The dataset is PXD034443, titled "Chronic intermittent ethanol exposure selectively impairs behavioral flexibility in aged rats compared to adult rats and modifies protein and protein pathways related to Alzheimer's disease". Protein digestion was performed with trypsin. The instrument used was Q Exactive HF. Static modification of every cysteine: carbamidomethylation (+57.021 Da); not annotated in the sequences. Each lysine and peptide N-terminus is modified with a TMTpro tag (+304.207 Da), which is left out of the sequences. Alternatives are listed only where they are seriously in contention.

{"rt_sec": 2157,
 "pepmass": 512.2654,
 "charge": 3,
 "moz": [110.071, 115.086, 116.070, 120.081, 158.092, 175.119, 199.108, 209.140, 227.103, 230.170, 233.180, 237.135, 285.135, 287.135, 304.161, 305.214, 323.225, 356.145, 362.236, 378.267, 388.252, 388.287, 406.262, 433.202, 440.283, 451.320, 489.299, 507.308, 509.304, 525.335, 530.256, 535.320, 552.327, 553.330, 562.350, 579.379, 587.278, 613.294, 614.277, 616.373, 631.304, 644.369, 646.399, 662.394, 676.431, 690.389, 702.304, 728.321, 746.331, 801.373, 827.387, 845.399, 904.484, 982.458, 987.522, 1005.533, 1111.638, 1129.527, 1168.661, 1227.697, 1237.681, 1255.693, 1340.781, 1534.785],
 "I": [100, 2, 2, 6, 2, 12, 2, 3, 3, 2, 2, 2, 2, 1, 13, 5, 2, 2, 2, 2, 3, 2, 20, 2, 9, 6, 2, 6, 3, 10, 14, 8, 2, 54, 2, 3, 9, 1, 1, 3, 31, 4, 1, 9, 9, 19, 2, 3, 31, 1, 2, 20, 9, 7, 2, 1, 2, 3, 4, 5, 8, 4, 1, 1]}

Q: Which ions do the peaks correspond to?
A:
| m/z | ion |
|---|---|
| 110.071 | immonium H |
| 553.330 | b2+ |
| 746.331 | y6+ |
| 631.304 | y5+ |
| 845.399 | y7+ |
| 406.262 | b1+ |
| 690.389 | b3+ |
| 530.256 | y4+ |
| 304.161 | y2+ |
| 175.119 | y1+ |
| 525.335 | a2+ |
| 904.484 | b5+ |
| 662.394 | a3+ |
| 535.320 | b2-H2O+ |
| 982.458 | y8+ |
| 120.081 | immonium F |
| 305.214 | cleaved tag |
| 227.103 | int. PE |
| 728.321 | y6-H2O+ |
| 209.140 | int. HV-CO |
| 1129.527 | y9+ |
| 827.387 | y7-H2O+ |
| 158.092 | y1-NH3+ |
| 356.145 | int. PEE |
| 987.522 | b6-H2O+ |
| 378.267 | a1+ |
| 237.135 | int. HV |
| 199.108 | int. TP |
| 433.202 | y3+ |
| 285.135 | int. FH |
| 287.135 | y2-NH3+ |
| 1534.785 | precursor+ |
| 613.294 | y5-H2O+ |
| 1005.533 | b6+ |
| 614.277 | y5-NH3+ |

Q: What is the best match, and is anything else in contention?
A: TFHVDTPEER, probability 99%

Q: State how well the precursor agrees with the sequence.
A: Taking 512.2655 as the calculated m/z, the error equals -0.3 ppm.

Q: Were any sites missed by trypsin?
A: Zero missed sites.

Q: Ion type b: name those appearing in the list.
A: b1, b2, b3, b5 and b6.